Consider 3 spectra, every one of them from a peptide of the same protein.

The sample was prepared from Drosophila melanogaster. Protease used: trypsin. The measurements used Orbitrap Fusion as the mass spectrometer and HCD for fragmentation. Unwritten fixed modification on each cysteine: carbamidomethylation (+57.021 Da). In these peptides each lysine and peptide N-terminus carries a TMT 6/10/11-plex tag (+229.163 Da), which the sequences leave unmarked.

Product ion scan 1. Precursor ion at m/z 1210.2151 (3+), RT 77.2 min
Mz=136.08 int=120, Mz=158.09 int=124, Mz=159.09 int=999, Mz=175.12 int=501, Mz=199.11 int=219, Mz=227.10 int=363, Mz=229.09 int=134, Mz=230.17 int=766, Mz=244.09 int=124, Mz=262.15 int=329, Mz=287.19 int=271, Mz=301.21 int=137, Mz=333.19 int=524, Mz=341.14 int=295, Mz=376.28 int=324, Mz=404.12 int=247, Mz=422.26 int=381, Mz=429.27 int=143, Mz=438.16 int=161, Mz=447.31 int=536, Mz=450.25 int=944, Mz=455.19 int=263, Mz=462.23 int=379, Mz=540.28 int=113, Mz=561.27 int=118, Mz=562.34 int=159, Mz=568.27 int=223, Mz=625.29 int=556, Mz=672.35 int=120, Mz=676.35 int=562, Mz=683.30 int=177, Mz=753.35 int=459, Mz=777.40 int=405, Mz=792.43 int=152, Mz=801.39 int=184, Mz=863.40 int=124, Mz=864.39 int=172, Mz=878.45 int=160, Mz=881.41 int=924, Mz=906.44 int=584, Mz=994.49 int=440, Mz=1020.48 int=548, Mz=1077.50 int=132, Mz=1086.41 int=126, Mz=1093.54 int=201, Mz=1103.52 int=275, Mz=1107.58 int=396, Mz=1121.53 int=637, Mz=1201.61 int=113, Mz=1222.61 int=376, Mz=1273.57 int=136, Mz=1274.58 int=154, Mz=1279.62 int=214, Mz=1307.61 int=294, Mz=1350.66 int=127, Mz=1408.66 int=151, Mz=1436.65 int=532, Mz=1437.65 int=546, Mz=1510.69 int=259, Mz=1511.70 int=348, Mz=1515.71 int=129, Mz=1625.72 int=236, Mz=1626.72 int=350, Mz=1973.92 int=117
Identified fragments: {"imm(W)": 159.09, "b2": 450.25, "y7": 881.41, "intact tag": 230.17, "b8": 1121.53, "b6": 906.44, "b4": 676.35, "y5": 625.29, "b7": 1020.48, "b10+i": 1437.65, "b10": 1436.65, "y3": 333.19, "y1": 175.12, "y6": 753.35, "y8": 994.49, "b5": 777.40, "y9": 1107.58, "a2": 422.26, "y4": 462.23, "y10": 1222.61, "internal-PE": 227.10, "y13+i": 1626.72, "y12+i": 1511.70, "y2": 262.15, "internal-PEN": 341.14, "b9": 1307.61, "b8-H2O": 1103.52, "b1": 287.19, "internal-PENN": 455.19, "y12": 1510.69, "internal-DCQ": 404.12, "y13": 1625.72, "internal-PENNL": 568.27, "internal-PE-CO": 199.11, "a9": 1279.62, "a8": 1093.54, "internal-PENNLD": 683.30, "y7-NH3": 864.39, "a6": 878.45, "a10": 1408.66, "internal-NN": 229.09, "y11": 1350.66, "y7-H2O": 863.40, "y1-NH3": 158.09, "internal-EN": 244.09, "imm(Y)": 136.08}
First choice: GYPETENTWEPENNLDCQDLIQQYEASR
Estimated confidence: 0.99

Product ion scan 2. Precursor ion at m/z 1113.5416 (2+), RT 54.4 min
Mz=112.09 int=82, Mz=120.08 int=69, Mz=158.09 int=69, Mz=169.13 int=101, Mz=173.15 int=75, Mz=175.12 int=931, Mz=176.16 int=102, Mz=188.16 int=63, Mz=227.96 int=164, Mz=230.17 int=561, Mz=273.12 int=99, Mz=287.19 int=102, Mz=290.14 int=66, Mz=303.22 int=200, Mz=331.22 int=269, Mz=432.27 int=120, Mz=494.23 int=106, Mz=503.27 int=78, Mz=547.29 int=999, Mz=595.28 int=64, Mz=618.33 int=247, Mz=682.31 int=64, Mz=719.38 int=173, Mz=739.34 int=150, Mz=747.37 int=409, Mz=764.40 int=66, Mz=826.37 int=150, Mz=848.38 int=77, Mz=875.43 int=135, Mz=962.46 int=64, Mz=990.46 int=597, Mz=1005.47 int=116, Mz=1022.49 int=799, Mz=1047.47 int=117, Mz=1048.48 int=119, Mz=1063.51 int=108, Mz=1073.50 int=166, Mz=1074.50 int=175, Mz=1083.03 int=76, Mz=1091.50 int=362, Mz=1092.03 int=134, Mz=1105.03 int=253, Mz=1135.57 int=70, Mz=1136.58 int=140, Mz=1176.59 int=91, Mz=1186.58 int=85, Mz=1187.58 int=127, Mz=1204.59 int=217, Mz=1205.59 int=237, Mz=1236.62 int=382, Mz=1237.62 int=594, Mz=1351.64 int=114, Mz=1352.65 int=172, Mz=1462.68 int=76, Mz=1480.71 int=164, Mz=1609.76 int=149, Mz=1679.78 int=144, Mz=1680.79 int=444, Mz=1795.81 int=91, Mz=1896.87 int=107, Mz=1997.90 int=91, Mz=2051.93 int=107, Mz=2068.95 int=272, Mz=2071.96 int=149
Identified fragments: {"b3": 547.29, "y1": 175.12, "y10": 1022.49, "b7": 990.46, "intact tag": 230.17, "b5": 747.37, "y12": 1236.62, "b8": 1091.50, "b1": 331.22, "prec-NH3^2": 1105.03, "b4": 618.33, "b9+i": 1205.59, "b9": 1204.59, "a1": 303.22, "b8-H2O+i": 1074.50, "a5": 719.38, "y13+i": 1352.65, "b8-H2O": 1073.50, "y8": 826.37, "y7": 739.34, "y16": 1679.78, "b6": 875.43, "b2": 432.27, "y10-NH3": 1005.47, "y13": 1351.64, "a8": 1063.51, "y4": 494.23, "y2-NH3": 273.12, "a9": 1176.59, "b9-H2O": 1186.58, "imm(R-NH3)": 112.09, "y14-NH3": 1462.68, "y11": 1135.57, "y1-NH3": 158.09, "imm(F)": 120.08, "y2": 290.14, "y5": 595.28, "y6": 682.31, "a7": 962.46}
First choice: TTDAEQDTIPVSGSTGFDR
Estimated confidence: 0.99

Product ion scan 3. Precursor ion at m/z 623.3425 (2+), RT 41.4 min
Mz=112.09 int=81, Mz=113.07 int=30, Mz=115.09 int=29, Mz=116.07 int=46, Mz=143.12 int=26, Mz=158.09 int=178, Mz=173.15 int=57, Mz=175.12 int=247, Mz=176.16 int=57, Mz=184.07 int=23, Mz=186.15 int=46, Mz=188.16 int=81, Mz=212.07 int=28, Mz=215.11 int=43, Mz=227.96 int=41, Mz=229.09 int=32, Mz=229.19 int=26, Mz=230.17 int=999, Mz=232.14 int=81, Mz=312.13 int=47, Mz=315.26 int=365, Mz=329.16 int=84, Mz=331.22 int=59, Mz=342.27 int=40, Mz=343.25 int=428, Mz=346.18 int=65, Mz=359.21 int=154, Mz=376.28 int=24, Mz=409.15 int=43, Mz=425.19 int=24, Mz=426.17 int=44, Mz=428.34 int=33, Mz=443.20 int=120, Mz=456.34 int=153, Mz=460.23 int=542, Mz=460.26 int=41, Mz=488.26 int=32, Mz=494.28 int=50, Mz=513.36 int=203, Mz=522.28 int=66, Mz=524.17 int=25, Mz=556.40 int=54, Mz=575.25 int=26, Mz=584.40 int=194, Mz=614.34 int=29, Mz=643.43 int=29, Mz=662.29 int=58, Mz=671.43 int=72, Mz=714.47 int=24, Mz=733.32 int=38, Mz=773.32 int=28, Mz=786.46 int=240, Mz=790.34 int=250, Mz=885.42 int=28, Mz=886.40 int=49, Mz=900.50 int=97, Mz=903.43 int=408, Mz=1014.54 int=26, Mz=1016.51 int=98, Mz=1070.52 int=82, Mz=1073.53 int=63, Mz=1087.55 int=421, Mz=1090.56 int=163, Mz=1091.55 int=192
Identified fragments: {"intact tag": 230.17, "y4": 460.23, "b1": 343.25, "y9": 903.43, "a1": 315.26, "y8": 790.34, "y1": 175.12, "b6": 786.46, "b3": 513.36, "b4": 584.40, "y1-NH3": 158.09, "b2": 456.34, "y4-NH3": 443.20, "b7": 900.50, "y3-NH3": 329.16, "imm(R-NH3)": 112.09, "y2": 232.14, "b5": 671.43, "y3": 346.18, "y6": 662.29, "a4": 556.40, "y9-NH3": 886.40, "y2-NH3": 215.11, "y7": 733.32, "a2": 428.34, "internal-NN": 229.09, "prec-H2O^2": 614.34, "a5": 643.43, "y9-H2O": 885.42, "y8-NH3": 773.32, "y5": 575.25, "b8": 1014.54}
First choice: ILGASDNNGR
Estimated confidence: 0.99

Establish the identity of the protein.
Heterochromatin protein 1 (Su(var)205, P05205).

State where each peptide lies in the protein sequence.
GYPETENTWEPENNLDCQDLIQQYEASR (47-74), TTDAEQDTIPVSGSTGFDR (127-145), ILGASDNNGR (152-161).

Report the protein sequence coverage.
That is 57 of 206 residues, so 28%.